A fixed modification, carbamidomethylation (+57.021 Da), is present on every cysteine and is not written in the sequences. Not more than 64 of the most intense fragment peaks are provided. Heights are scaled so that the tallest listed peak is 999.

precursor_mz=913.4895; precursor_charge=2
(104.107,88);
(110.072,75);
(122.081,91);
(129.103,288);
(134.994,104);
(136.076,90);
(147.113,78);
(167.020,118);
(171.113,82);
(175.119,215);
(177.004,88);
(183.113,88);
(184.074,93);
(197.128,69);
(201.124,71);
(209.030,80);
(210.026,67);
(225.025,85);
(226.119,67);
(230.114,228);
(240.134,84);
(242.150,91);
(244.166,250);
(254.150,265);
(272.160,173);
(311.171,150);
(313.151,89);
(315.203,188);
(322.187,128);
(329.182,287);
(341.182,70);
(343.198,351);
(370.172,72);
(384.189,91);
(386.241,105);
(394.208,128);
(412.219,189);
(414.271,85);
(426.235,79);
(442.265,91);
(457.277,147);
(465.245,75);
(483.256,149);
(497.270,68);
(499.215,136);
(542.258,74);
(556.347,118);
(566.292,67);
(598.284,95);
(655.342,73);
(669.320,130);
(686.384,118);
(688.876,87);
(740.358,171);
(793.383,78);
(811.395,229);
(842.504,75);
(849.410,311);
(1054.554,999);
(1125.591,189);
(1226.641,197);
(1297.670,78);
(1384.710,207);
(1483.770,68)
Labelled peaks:
ion	m/z
y12	1054.55
b4	343.20
y1-H2O	129.10
SAAV internal	329.18
b3-H2O	254.15
y2	244.17
SAA internal	230.11
y16	1384.71
y14	1226.64
y13	1125.59
y3	315.20
b3	272.16
AAAP internal	311.17
y5	457.28
PATGGD internal	499.22
y6	556.35
y4	386.24
PATGG internal	384.19
AAV internal	242.15
b5	442.27
b2-H2O	183.11
a5	414.27
APA internal	240.13
AV internal	171.11
y15	1297.67
y1	147.11
b2	201.12
ATAP internal	341.18
y17	1483.77
Candidate: LSAAVSATAPATGGDVAAAPK
Match probability: 0.99
Other contenders: none
PTMs: none; Elemental formula: C78H132N22O28; Error: +3.5 ppm; Explained intensity: 58%; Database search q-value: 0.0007; Residues the ladder does not order: L1-S2, P10-D15

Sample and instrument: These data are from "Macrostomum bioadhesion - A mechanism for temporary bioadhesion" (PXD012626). The sample originates from Macrostomum lignano. Protease: trypsin. Fragment spectra were generated by HCD and measured on Q Exactive.